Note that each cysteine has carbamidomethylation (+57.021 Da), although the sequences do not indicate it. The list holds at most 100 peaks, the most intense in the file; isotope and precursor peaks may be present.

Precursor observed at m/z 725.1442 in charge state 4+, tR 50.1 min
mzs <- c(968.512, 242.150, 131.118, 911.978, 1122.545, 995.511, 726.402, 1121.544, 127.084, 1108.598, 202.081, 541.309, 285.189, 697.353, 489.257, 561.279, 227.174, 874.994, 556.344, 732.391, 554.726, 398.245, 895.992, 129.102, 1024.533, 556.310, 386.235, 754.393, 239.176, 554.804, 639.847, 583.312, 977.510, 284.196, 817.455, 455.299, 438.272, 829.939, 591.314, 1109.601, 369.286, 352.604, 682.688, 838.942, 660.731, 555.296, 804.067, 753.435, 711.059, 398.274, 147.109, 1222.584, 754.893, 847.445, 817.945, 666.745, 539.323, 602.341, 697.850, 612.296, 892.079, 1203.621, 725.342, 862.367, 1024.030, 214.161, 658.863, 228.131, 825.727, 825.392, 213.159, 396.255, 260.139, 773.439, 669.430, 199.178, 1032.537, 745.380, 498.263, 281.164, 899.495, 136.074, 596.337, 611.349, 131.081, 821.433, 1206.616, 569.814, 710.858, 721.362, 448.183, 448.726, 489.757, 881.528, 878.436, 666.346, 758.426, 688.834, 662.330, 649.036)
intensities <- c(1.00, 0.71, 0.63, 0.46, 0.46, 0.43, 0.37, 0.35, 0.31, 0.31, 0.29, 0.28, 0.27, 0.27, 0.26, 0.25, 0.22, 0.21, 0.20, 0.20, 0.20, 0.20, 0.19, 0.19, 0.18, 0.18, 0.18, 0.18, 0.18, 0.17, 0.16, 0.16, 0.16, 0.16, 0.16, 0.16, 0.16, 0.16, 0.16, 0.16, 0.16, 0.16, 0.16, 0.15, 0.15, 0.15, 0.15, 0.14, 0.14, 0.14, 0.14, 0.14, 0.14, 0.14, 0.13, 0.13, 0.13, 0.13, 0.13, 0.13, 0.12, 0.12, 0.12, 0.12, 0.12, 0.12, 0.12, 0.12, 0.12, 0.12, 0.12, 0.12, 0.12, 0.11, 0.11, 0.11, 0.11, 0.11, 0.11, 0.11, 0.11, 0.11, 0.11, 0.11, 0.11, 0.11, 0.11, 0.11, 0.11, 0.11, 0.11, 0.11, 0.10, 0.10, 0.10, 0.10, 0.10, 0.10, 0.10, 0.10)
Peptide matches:
- SALSGHLETVILGLLK[+43.0058]TPAQYDASELK (high)
Modifications: carbamylation on K16
Precursor mass error: -2.4 ppm
Share of listed intensity explained: 31%
Backbone bonds with an ion: 12 of 26
Order not shown by the fragments: S1-L7, E8-T9, P18-A19, D22-K27
Identified fragments:
y10 iso1: 1122.545
b10: 995.511
y10: 1121.544
b11: 1108.598
y12²⁺: 697.353
b10-H2O²⁺: 489.257
y10²⁺: 561.279
y1-H2O: 129.102
b11²⁺: 554.804
b13²⁺: 639.847
b10-H2O: 977.510
int. ILG: 284.196
int. GLLK[+43.0058]: 455.299
y15-H2O²⁺: 829.939
b11 iso1: 1109.601
y15²⁺: 838.942
int. LLK[+43.0058]: 398.274
y11: 1222.584
b12-H2O²⁺: 602.341
y12²⁺ iso1: 697.850
y7: 825.392
y13-NH3²⁺: 745.380
b10²⁺: 498.263
immonium Y: 136.074
b12²⁺: 611.349
a2: 131.081
b9²⁺: 448.726
b10-H2O²⁺ iso1: 489.757
b9-H2O: 878.436
b7: 666.346
y12-NH3²⁺: 688.834
y6: 662.330
b19³⁺: 649.036

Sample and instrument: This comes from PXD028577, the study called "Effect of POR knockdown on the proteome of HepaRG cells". The origin of the sample is Homo sapiens. Proteomic effects of CRISPR/Cas9-mediated POR knockdown in the human hepatic cell line HepaRG were studied. Two independent POR knockdown lines were compared with a vector control line using label-free LC-MS/MS, with three biological replicates each. Conditions of this sample: strain: HepaRG; material: differentiated HepaRG cells. Proteins were cut into peptides with trypsin. Recorded on 6550 iFunnel Q-TOF LC/MS.